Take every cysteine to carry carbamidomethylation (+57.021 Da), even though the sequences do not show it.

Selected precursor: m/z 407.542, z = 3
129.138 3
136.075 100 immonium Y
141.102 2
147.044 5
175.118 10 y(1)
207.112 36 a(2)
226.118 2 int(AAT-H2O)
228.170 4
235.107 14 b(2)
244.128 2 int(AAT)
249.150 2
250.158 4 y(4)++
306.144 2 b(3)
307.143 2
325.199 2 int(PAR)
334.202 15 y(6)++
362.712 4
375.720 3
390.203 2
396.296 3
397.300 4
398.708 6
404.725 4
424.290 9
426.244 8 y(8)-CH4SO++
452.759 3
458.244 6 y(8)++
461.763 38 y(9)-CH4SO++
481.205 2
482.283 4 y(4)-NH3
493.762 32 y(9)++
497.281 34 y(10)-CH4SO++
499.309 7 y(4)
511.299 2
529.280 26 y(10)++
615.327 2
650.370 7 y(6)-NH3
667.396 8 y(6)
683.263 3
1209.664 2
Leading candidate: YAATM[Oxidation]PAPARR, probability 0.99
Modified residues: oxidation on M5 | Explained intensity: 84% | Bonds covered: 6 of 10 | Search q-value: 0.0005 | Protein's organism: Nitrososphaera viennensis | Neutral mass: 1219.604 Da | Residues the ladder does not order: T4-M5, P6-A7, P8-R10

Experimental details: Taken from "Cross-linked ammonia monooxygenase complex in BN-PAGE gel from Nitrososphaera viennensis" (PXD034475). Sample source (organism): Nitrososphaera viennensis EN76. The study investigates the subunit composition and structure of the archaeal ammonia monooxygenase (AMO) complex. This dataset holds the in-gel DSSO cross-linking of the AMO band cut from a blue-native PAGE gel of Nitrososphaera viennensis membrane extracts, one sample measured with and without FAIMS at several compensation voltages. Membranes from ultracentrifugation, DDM extraction, BN-PAGE; AMO band cut and cross-linked in-gel with DSSO, trypsin digestion; nano-LC (UltiMate 3000 RSLC) on Q Exactive HF-X, with or without FAIMS at CV -40/-55/-70 V. Experimental condition: strain: EN76; material: membrane protein complex (ammonia monooxygenase band); treatment: DSSO cross-linking; medium: freshwater medium with ammonium chloride and pyruvate, continuous culture; extract: DDM membrane extract, BN-PAGE band 7. Protein cleavage by trypsin. How were the ions fragmented? By HCD.